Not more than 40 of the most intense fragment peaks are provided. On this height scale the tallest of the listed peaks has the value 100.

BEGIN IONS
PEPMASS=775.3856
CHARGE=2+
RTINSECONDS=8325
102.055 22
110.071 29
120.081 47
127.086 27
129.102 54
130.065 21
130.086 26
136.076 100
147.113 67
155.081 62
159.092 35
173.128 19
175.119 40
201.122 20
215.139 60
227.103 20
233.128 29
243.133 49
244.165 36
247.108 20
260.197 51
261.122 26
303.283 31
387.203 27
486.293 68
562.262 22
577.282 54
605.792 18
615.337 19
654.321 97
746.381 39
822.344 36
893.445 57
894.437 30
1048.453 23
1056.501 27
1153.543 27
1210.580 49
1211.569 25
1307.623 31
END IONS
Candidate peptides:
  IEPGPYFMEPEIK (99%)
Modifications: none
Chemical formula: C73H108N14O21S
Calculated mass: 1548.7534 Da
Precursor error: +2.1 ppm
Share of listed intensity explained: 75%
Protein match: E3 ubiquitin-protein ligase HECW2 (HECW2, Q9P2P5)
Precursor neutral mass: 1548.757 Da
Stretches of unproven order: I1-E2, P10-E11
Annotated peaks:
147.113: y1+
260.197: y2+
486.293: y4+
615.337: y5+
746.381: y6+
893.445: y7+
1056.501: y8+
1153.543: y9+
577.282: y9++
1210.580: y10+
605.792: y10++
1307.623: y11+
654.321: y11++
243.133: b2+
129.102: y1-H2O+
130.086: y1-NH3+
215.139: a2+
127.086: internal PG-CO
155.081: internal PG
227.103: internal EP
233.128: internal PY-CO
261.122: internal PY
562.262: internal PGPYF
102.055: Imm-E
120.081: Imm-F
136.076: Imm-Y

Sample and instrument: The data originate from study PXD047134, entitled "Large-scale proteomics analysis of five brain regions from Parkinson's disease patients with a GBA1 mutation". In terms of species, the sample is from Homo sapiens. Recorded for this sample: material: brain tissue; clinical group: control. Peptides were produced with trypsin as the protease. Spectra from Q Exactive HF, fragmentation method HCD.